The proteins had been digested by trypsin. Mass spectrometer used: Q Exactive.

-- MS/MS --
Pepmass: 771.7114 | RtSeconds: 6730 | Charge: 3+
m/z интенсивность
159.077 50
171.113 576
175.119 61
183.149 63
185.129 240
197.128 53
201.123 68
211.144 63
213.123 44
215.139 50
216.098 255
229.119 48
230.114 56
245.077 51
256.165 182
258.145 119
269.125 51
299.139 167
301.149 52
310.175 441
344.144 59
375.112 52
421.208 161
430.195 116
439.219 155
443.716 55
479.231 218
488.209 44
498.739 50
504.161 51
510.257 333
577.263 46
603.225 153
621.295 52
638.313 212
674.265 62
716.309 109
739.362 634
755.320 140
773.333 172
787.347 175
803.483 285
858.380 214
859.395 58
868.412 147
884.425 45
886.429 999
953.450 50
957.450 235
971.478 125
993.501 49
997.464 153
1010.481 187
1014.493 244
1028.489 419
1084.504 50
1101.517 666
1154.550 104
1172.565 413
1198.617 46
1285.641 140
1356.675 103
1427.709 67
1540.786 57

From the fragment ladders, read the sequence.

The precursor at m/z 771.7114, charge 3+, has a neutral mass of 2312.112 Da.

y series from the C-terminal end, starting value H2O + H+ (19.018):
y2 310.175: +291.157 = a gap that fits K + Y (order open)
y3 439.219: +129.044 = E
y4 510.257: +71.038 = A
y5 638.313: +128.056 = Q
y6 739.362: +101.049 = T
y8 1014.493: +275.131 = a gap that fits F + Q, or K + M(+15.99) (order open)
y9 1101.517: +87.024 = S
y10 1172.565: +71.048 = A
y11 1285.641: +113.076 = L/I
y12 1356.675: +71.034 = A
y14 1540.786: +184.111 = a gap that fits A + L/I (order open)
From the last y ion to the intact peptide (MH+): 772.33 = unidentified residues

b-ion series, N-terminus onward, starting at 1.007 (a proton):
b2 171.113: +170.106 = a gap that fits A + V, or G + L/I (order open)
b3 258.145: +87.032 = S
b5 430.195: +172.050 = a gap that fits D + G (order open)
b7 674.265: +244.070 = a gap that fits D + E, or M(+15.99) + P (order open)
b8 773.333: +99.068 = V
b9 886.429: +113.096 = L/I
b10 957.450: +71.021 = A
b11 1028.489: +71.039 = A
b? 1427.709: +399.220 = unidentified residues

Between the cleavages of b 1427.709 and y 1014.493, by the precursor mass: 128.08 = Q
Between the cleavages of b 1427.709 and y 739.362, by the precursor mass: 147.06 = F

Sequence with mass gaps: [170.106]S[172.050][244.070]VLAALASQFTQAE[291.157]. Mass does not tell L from I, so L stands for either.

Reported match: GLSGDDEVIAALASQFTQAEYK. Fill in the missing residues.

GL weighs 170.106, for the gap of 170.106.
GD weighs 172.048, for the gap of 172.050.
DE weighs 244.070, for the gap of 244.070.
YK weighs 291.158, for the gap of 291.157.
Peptide mass: 2312.117 Da (calculated).

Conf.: 0.99
Annotation: 159.08 is internal AS | 171.11 is b2 | 185.13 is internal IA | 201.12 is internal LS | 216.10 is internal SQ | 229.12 is internal EV | 230.11 is internal TQ | 245.08 is internal DE | 256.17 is internal IAA | 258.15 is b3 | 301.15 is internal TQA | 310.18 is y2 | 344.14 is internal DEV | 375.11 is internal SGDD | 421.21 is y3-H2O | 430.20 is b5 | 439.22 is y3 | 443.72 is y7 2+ | 498.74 is y8-H2O 2+ | 510.26 is y4 | 621.30 is y5-NH3 | 638.31 is y5 | 674.27 is b7 | 739.36 is y6 | 755.32 is b8-H2O | 773.33 is b8 | 868.41 is b9-H2O | 886.43 is b9 | 957.45 is b10 | 997.46 is y8-NH3 | 1010.48 is b11-H2O | 1014.49 is y8 | 1028.49 is b11 | 1084.50 is y9-NH3 | 1101.52 is y9 | 1154.55 is y10-H2O | 1172.57 is y10 | 1285.64 is y11 | 1356.68 is y12 | 1427.71 is b15 | 1540.79 is y14